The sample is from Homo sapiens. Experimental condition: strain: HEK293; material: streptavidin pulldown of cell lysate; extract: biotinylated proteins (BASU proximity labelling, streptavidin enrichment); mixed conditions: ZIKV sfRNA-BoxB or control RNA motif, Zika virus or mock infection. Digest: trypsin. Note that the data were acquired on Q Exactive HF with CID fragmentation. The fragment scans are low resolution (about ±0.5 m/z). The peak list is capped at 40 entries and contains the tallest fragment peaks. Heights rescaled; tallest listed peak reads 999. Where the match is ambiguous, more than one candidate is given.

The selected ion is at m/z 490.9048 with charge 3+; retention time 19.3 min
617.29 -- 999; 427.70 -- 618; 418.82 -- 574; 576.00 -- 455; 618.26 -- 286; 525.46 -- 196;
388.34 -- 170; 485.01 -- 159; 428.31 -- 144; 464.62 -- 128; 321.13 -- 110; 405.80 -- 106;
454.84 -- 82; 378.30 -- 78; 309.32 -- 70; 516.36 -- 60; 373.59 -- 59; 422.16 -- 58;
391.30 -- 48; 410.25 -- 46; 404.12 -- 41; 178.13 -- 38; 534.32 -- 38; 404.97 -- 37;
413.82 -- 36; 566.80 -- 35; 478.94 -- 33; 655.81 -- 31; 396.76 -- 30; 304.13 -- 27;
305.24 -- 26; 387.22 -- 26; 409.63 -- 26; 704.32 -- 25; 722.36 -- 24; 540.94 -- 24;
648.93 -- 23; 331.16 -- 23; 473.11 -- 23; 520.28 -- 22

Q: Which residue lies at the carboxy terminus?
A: Arginine (R)

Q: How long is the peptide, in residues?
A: 9 amino acid residues.

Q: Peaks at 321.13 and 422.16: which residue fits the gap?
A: Spacing 101.03 -> threonine (T), residue mass 101.05.

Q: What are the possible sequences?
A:
1. C[Carbamidomethyl]C[Carbamidomethyl]TK[TMTpro]PESER | 99%

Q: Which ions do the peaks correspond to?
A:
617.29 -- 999 y5; 427.70 -- 618 b4(2+); 418.82 -- 574 b4-H2O(2+); 576.00 -- 455 y7(2+); 618.26 -- 286 y5 isotope; 525.46 -- 196 y6(2+);
388.34 -- 170 ?; 485.01 -- 159 precursor-H2O(3+); 428.31 -- 144 ?; 464.62 -- 128 ?; 321.13 -- 110 b2; 405.80 -- 106 ?;
454.84 -- 82 ?; 378.30 -- 78 ?; 309.32 -- 70 y5(2+); 516.36 -- 60 ?; 373.59 -- 59 ?; 422.16 -- 58 b3;
391.30 -- 48 y3; 410.25 -- 46 ?; 404.12 -- 41 b3-H2O; 178.13 -- 38 ?; 534.32 -- 38 ?; 404.97 -- 37 ?;
413.82 -- 36 ?; 566.80 -- 35 ?; 478.94 -- 33 ?; 655.81 -- 31 ?; 396.76 -- 30 ?; 304.13 -- 27 y2;
305.24 -- 26 ?; 387.22 -- 26 ?; 409.63 -- 26 ?; 704.32 -- 25 ?; 722.36 -- 24 ?; 540.94 -- 24 b6(2+);
648.93 -- 23 b8(2+); 331.16 -- 23 ?; 473.11 -- 23 ?; 520.28 -- 22 y4

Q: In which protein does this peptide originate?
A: Albumin (ALB, P02769, Bos taurus), residues 460 to 468.

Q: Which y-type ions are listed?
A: y2, y3, y4, y5, y6 and y7.

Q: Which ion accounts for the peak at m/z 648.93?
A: The peak at m/z 648.93 is the ion b8(2+), which here means the first 8 residues (CCTKPESE), charge 2+.

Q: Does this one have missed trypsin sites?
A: No missed cleavages.